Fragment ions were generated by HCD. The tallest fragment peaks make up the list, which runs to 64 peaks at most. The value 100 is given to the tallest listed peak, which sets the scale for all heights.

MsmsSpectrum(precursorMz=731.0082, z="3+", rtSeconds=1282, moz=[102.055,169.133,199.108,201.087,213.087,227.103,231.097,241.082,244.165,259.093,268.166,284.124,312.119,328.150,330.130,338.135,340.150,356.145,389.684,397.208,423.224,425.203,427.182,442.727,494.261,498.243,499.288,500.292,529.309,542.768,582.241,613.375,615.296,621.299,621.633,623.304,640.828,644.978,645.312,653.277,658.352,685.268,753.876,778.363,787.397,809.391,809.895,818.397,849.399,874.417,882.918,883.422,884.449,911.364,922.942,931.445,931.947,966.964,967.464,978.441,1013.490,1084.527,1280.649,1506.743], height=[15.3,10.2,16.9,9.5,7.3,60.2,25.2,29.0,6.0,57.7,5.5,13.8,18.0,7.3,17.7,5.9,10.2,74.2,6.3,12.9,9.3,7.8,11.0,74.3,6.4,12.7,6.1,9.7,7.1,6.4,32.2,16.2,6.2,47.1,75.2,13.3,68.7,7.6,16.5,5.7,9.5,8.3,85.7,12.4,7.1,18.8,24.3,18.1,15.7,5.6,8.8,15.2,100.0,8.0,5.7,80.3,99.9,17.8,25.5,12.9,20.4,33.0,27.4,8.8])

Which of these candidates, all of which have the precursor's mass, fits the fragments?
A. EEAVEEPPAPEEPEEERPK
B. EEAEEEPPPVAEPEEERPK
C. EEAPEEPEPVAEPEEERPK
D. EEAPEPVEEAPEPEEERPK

C fits best.

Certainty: 99%
Fragment annotation:
244.165 → y2
529.309 → y4
658.352 → y5
787.397 → y6
884.449 → y7
442.727 → y7^2+
1013.490 → y8
1084.527 → y9
542.768 → y9^2+
1280.649 → y11
640.828 → y11^2+
1506.743 → y13
753.876 → y13^2+
818.397 → y14^2+
882.918 → y15^2+
931.445 → y16^2+
621.299 → y16^3+
966.964 → y17^2+
644.978 → y17^3+
259.093 → b2
330.130 → b3
427.182 → b4
685.268 → b6
911.364 → b8
498.243 → y8-H2O^2+
809.391 → y14-H2O^2+
241.082 → b2-H2O
312.119 → b3-H2O
102.055 → a1
231.097 → a2
199.108 → int. PE-CO
201.087 → int. EA
227.103 → int. PE
268.166 → int. PVA
338.135 → int. PEE-H2O
356.145 → int. PEE
397.208 → int. EPVA
423.224 → int. PEPV
494.261 → int. PEPVA
582.241 → int. PEEPE
623.304 → int. PEPVAE
621.633 → y16^3+ 13C
645.312 → y17^3+ 13C
809.895 → y14-H2O^2+ 13C
883.422 → y15^2+ 13C
931.947 → y16^2+ 13C
967.464 → y17^2+ 13C